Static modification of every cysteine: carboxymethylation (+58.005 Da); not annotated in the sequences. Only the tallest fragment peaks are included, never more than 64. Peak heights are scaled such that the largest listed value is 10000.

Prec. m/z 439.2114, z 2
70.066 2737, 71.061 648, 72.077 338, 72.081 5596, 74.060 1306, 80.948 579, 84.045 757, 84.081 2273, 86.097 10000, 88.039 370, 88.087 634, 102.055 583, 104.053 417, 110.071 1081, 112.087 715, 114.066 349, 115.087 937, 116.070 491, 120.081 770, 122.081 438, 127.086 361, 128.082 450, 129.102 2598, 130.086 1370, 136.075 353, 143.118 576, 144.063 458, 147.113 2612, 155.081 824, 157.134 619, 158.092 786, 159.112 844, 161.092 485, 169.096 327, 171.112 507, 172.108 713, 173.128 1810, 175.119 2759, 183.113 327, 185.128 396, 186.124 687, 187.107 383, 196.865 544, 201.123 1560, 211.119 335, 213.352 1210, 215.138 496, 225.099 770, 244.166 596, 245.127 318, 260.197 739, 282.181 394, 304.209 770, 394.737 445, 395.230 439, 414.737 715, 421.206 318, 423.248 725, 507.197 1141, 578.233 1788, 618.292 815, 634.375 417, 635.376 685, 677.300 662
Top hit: LSVAGNCR 90%
Modified residues: only the fixed ones
Share of listed intensity explained: 41%
Cleavages seen: 4 of 7
Neutral mass: 876.408 Da
Explained peaks:
ion	m/z
immonium V	72.081
immonium L/I	86.097
immonium R-NH3	112.087
y(1)-NH3	158.092
a(2)	173.128
y(1)	175.119
b(2)-H2O	183.113
b(2)	201.123
b(3)-H2O	282.181
y(4)	507.197
y(5)	578.233
y(6)	677.300

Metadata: Species listed for the study: Callithrix jacchus and Mus musculus. The sample: health: normal; time: adult; extract: postsynaptic density fraction. Proteins were proteolysed with trypsin. For these measurements the instrument was Q Exactive HF-X and fragmentation was done by HCD.